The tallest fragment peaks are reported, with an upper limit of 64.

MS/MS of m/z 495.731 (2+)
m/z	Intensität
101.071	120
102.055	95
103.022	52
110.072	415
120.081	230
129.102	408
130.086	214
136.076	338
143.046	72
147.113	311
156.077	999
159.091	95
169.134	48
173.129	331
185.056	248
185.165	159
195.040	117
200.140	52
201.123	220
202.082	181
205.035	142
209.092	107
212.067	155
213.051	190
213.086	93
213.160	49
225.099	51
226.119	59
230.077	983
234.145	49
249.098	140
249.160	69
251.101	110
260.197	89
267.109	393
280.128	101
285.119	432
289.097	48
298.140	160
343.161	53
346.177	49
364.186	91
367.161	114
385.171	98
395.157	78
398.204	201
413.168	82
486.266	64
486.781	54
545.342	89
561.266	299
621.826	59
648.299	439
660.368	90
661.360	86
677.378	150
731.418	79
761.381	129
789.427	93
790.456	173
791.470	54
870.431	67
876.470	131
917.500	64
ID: DNLSYIEH
Reliability: secure
PTMs: none; Chemical formula: C43H63N11O16; Theoretical neutral mass: 989.4454 Da; Matched intensity: 56%; Specificity: one end was not made by the enzyme; Residues the ladder does not order: D1-N2
Ion assignments: 102.055: imm(E); 110.072: imm(H); 136.076: imm(Y); 156.077: y1; 173.129: int. LS-CO; 201.123: int. LS; 202.082: a2; 212.067: b2-H2O; 213.051: b2-NH3; 230.077: b2; 251.101: int. SY; 267.109: y2-H2O; 285.119: y2; 343.161: b3; 346.177: int. LSY-H2O; 364.186: int. LSY; 398.204: y3; 413.168: b4-NH3; 561.266: y4; 648.299: y5; 761.381: y6

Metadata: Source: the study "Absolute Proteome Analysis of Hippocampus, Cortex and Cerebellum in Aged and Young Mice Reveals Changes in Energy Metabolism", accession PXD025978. The sample was taken from Mus musculus. Recorded for this sample: strain: C57BL/10J; extract: SDS lysate, MED FASP LysC and trypsin digest. Digestion enzyme: trypsin. Spectra were acquired by HCD fragmentation; the instrument was Q Exactive HF.